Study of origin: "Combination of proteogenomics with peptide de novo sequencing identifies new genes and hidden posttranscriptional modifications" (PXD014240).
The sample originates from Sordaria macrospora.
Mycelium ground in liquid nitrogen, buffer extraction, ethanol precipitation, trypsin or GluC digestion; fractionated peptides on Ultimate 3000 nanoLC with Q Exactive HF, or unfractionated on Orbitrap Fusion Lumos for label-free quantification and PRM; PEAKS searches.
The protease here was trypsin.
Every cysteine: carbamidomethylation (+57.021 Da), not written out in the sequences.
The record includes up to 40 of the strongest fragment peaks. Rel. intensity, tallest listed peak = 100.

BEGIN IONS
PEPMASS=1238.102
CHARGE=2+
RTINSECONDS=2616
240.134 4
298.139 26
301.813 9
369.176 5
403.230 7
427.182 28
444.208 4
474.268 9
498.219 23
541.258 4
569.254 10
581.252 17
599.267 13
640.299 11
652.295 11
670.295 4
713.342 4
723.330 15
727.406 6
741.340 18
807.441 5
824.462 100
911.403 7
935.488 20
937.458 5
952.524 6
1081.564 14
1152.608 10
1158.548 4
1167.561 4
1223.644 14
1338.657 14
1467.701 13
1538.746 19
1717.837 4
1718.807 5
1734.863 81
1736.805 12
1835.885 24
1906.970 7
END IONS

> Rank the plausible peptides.
AAPAEEATPVAEDAAEQPGPVANAAK
Probability: 98%

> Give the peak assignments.
mz,ion
240.13,b3
298.14,internal PAE
369.18,internal APAE
403.23,y4
427.18,internal PAEE
474.27,y5
498.22,internal PAEEA
541.26,a6
569.25,b6
599.27,internal PAEEAT
640.30,b7
713.34,a8
723.33,b8-H2O
727.41,y8
741.34,b8
807.44,y9-NH3
824.46,y9
935.49,y10-NH3
937.46,b10
952.52,y10
1081.56,y11
1152.61,y12
1158.55,y24-NH3^2
1223.64,y13
1338.66,y14
1467.70,y15
1538.75,y16
1717.84,y18-NH3
1734.86,y18
1835.89,y19
1906.97,y20